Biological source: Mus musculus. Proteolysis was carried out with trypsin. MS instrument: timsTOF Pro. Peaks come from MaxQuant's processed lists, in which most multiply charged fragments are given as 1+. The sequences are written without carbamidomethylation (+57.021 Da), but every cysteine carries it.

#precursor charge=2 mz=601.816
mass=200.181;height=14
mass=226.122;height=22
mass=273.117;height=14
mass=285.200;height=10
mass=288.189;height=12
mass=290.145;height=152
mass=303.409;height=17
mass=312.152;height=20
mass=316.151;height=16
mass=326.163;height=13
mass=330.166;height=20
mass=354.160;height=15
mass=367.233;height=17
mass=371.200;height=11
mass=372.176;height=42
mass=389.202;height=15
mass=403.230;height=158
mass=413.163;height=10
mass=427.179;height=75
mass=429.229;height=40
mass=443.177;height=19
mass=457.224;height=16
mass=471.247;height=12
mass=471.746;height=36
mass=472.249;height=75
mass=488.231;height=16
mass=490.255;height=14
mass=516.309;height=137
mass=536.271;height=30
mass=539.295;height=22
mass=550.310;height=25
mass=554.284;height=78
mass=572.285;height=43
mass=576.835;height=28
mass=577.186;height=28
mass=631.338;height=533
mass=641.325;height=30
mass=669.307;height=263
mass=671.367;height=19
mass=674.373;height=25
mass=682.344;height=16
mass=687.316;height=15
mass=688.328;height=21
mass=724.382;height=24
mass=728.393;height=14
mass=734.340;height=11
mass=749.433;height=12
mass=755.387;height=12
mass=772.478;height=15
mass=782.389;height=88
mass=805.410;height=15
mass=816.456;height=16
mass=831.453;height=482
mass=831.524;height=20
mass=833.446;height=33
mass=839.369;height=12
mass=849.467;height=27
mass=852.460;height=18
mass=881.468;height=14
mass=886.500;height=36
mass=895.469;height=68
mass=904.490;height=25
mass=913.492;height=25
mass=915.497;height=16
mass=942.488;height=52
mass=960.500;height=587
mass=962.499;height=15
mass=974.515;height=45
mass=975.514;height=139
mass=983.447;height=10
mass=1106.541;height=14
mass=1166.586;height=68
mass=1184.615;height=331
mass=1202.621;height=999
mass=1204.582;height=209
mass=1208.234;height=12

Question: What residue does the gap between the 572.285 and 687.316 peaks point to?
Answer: Observed 115.031, residue mass 115.027, matched to aspartate (D).

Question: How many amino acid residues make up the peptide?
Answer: The peptide is 9 residues long.

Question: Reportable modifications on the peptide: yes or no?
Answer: Yes, this peptide carries lactylation on K4.

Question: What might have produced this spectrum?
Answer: ELEK[Lactyl]DLIDR
Estimated confidence: 90%

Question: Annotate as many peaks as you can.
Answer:
ion	m/z
y2-NH3	273.117
y2	290.145
int EK[Lactyl]-H2O	312.152
int K[Lactyl]D	316.151
int EK[Lactyl]	330.166
b3-H2O	354.160
b3	372.176
y3	403.230
int DLID	457.224
y7-H2O^2	471.746
y4	516.309
b4-H2O	554.284
b4	572.285
y5	631.338
b5-H2O	669.307
b5	687.316
b6-H2O	782.389
y6	831.453
b7-H2O	895.469
b7	913.492
y7-H2O	942.488
y7	960.500
precursor	1202.621